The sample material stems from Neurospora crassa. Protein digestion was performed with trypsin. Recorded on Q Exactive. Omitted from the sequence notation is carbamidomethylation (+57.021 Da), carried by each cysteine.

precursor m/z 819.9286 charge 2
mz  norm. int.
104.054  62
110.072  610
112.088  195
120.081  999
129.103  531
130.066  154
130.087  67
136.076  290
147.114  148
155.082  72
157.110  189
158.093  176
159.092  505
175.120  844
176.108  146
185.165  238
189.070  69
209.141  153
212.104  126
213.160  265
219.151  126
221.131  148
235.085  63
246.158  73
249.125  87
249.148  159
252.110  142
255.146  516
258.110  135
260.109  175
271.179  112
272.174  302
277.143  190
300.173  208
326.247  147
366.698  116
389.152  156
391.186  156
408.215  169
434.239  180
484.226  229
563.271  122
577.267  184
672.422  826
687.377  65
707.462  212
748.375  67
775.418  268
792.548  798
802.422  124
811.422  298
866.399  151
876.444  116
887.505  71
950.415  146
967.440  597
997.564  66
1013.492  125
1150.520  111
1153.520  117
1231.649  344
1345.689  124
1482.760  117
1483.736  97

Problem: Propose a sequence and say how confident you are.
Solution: RHNPAEFDWVVIR (0.99)

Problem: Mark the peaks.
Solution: 175.120 -> y1, 672.422 -> y5, 1231.649 -> y10, 1345.689 -> y11, 1482.760 -> y12, 408.215 -> b3, 967.440 -> b8, 484.226 -> b8²⁺, 1153.520 -> b9, 577.267 -> b9²⁺, 157.110 -> y1-H2O, 158.093 -> y1-NH3, 271.179 -> y2-NH3, 277.143 -> b2-NH3, 391.186 -> b3-NH3, 950.415 -> b8-NH3, 811.422 -> precursor-NH3²⁺, 185.165 -> VI-CO internal, 212.104 -> NP internal, 213.160 -> VI internal, 252.110 -> HN internal, 110.072 -> imm. H, 112.088 -> imm. R-NH3, 120.081 -> imm. F, 159.092 -> imm. W